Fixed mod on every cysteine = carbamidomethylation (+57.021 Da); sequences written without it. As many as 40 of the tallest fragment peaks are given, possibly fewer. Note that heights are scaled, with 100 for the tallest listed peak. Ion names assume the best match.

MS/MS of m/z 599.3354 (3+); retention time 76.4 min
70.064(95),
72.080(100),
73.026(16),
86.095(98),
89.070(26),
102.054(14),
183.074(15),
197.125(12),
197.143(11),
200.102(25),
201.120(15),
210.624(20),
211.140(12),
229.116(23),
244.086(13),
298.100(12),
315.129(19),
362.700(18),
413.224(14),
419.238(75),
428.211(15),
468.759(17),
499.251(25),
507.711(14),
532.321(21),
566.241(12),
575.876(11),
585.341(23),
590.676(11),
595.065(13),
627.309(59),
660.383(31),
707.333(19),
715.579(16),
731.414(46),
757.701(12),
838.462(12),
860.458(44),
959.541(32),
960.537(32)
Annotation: 72.080 [Imm-V], 86.095 [Imm-L/I], 70.064 [Imm-P], 419.238 [y3], 627.309 [b6], 731.414 [y6], 860.458 [y7], 960.537 [y8 M+1], 959.541 [y8], 660.383 [y5], 200.102 [b2], 499.251 [b5], 585.341 [y10 2+], 229.116 [int(DL)], 532.321 [y4], 315.129 [b3], 707.333 [b7-NH3], 428.211 [b4], 183.074 [b2-NH3], 102.054 [Imm-E], 298.100 [b3-NH3]
Leading candidate: AQDLAQPLVEAQIPFR
Confidence: 90%
Modified residues: none
Calculated mass: 1794.9628 Da
Precursor error: +12.0 ppm
Matched intensity: 75%
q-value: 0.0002
From protein: UspA domain-containing protein (L484_022222, W9R8A6)
Order taken from the database: A1-Q2, P7-L8, P14-R16

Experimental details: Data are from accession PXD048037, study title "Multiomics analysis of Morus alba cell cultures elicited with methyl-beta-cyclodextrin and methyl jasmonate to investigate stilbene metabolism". Species sampled: Morus alba. Experimental condition: material: suspension culture cells; extract: total protein, phenol extraction, tryptic digest; time: 48 h. The digest was prepared with trypsin. Run on 6550 iFunnel Q-TOF LC/MS, fragmented with CID.